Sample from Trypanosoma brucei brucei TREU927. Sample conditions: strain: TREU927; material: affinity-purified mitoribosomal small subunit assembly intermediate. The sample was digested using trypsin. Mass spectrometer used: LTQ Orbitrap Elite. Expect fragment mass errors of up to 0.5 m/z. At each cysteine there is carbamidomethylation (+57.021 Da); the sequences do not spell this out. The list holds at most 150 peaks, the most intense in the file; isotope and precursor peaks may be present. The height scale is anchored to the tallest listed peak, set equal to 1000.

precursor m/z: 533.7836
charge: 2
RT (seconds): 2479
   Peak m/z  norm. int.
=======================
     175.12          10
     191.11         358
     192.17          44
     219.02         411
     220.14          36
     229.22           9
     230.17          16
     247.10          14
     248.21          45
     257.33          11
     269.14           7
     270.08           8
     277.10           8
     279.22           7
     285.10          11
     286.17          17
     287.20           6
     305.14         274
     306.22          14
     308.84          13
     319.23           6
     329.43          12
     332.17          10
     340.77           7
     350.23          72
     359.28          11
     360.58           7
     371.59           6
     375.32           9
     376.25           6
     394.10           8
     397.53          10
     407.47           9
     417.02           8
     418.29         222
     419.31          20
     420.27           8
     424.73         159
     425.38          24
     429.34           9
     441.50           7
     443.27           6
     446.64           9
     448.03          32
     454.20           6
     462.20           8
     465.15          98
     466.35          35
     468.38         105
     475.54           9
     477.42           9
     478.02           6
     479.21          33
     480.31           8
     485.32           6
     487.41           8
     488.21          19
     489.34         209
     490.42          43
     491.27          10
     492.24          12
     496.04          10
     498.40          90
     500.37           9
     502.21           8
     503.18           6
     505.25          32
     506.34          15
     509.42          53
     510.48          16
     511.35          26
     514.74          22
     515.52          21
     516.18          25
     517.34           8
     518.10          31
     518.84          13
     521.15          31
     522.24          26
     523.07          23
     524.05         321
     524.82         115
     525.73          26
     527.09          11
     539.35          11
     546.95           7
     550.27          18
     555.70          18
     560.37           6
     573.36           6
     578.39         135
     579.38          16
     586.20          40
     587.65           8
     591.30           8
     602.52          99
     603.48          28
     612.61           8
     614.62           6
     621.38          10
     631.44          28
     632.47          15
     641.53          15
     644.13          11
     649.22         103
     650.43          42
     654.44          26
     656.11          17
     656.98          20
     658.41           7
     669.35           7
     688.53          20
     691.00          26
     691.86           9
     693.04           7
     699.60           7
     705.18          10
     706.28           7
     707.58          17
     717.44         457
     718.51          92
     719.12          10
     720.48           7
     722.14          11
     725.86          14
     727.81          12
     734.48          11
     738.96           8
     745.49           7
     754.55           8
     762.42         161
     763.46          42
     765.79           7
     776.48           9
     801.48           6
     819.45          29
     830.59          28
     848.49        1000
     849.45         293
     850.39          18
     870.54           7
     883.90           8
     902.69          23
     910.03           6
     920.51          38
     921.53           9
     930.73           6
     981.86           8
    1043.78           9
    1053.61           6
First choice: AFMDIAIGTK
Conf.: high, 99%
PTMs: none
Elemental formula: C48H79N11O14S
Cleavages seen: 9 of 9
Residues the ladder does not order: none
Fragment matches: 248.21 y2, 305.14 y3, 418.29 y4, 489.34 y5, 602.52 y6, 717.44 y7, 848.49 y8, 424.73 y8++, 498.40 y9++, 219.02 b2, 350.23 b3, 465.15 b4, 578.39 b5, 649.22 b6, 762.42 b7, 819.45 b8, 920.51 b9, 830.59 y8-H2O, 631.44 b6-H2O, 191.11 a2, 419.31 y4 isotope, 466.35 b4 isotope, 490.42 y5 isotope, 579.38 b5 isotope, 603.48 y6 isotope, 632.47 b6-H2O isotope, 718.51 y7 isotope, 763.46 b7 isotope, 849.45 y8 isotope, 921.53 b9 isotope